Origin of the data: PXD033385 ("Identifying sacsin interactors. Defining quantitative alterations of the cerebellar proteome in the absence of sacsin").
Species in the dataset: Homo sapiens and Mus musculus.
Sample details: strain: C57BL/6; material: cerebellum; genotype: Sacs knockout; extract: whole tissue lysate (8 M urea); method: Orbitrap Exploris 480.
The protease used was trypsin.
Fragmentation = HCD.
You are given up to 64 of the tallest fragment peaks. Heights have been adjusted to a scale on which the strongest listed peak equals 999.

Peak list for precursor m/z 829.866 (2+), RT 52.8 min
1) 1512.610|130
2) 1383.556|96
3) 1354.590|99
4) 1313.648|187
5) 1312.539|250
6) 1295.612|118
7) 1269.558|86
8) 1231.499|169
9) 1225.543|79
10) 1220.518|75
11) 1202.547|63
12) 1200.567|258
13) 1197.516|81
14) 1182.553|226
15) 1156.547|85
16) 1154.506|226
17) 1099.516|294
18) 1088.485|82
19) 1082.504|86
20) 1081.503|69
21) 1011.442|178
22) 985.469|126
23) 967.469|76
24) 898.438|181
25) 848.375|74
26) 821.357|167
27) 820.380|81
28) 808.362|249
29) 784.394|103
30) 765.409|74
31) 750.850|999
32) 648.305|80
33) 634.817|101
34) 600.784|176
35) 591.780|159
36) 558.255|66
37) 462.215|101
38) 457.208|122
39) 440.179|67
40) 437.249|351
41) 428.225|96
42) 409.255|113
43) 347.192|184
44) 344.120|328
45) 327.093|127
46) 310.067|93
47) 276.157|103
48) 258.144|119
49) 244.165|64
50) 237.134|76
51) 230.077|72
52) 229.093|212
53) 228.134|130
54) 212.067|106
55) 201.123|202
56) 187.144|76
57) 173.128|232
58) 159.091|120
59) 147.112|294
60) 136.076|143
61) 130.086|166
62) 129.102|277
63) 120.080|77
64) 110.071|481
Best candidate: [Carbamyl]-DIRPYC[Carbamidomethyl]YWDAEK
Posterior probability: 75%
Alternative assignments: none
Assigned peaks:
1) 1512.610|130 "b(11)"
2) 1383.556|96 "b(10)"
3) 1354.590|99 "n/a"
4) 1313.648|187 "n/a"
5) 1312.539|250 "b(9)"
6) 1295.612|118 "n/a"
7) 1269.558|86 "n/a"
8) 1231.499|169 "y(9)"
9) 1225.543|79 "n/a"
10) 1220.518|75 "n/a"
11) 1202.547|63 "n/a"
12) 1200.567|258 "n/a"
13) 1197.516|81 "b(8)"
14) 1182.553|226 "n/a"
15) 1156.547|85 "n/a"
16) 1154.506|226 "n/a"
17) 1099.516|294 "n/a"
18) 1088.485|82 "n/a"
19) 1082.504|86 "n/a"
20) 1081.503|69 "n/a"
21) 1011.442|178 "b(7)"
22) 985.469|126 "n/a"
23) 967.469|76 "n/a"
24) 898.438|181 "n/a"
25) 848.375|74 "b(6)"
26) 821.357|167 "prec-NH3++"
27) 820.380|81 "a(6)"
28) 808.362|249 "n/a"
29) 784.394|103 "n/a"
30) 765.409|74 "n/a"
31) 750.850|999 "y(11)++"
32) 648.305|80 "y(5)"
33) 634.817|101 "n/a"
34) 600.784|176 "n/a"
35) 591.780|159 "n/a"
36) 558.255|66 "n/a"
37) 462.215|101 "y(4)"
38) 457.208|122 "n/a"
39) 440.179|67 "n/a"
40) 437.249|351 "n/a"
41) 428.225|96 "b(3)"
42) 409.255|113 "n/a"
43) 347.192|184 "y(3)"
44) 344.120|328 "n/a"
45) 327.093|127 "n/a"
46) 310.067|93 "n/a"
47) 276.157|103 "y(2)"
48) 258.144|119 "y(2)-H2O"
49) 244.165|64 "n/a"
50) 237.134|76 "n/a"
51) 230.077|72 "n/a"
52) 229.093|212 "n/a"
53) 228.134|130 "n/a"
54) 212.067|106 "n/a"
55) 201.123|202 "n/a"
56) 187.144|76 "n/a"
57) 173.128|232 "n/a"
58) 159.091|120 "imm W"
59) 147.112|294 "y(1)"
60) 136.076|143 "imm Y"
61) 130.086|166 "y(1)-NH3"
62) 129.102|277 "y(1)-H2O"
63) 120.080|77 "n/a"
64) 110.071|481 "n/a"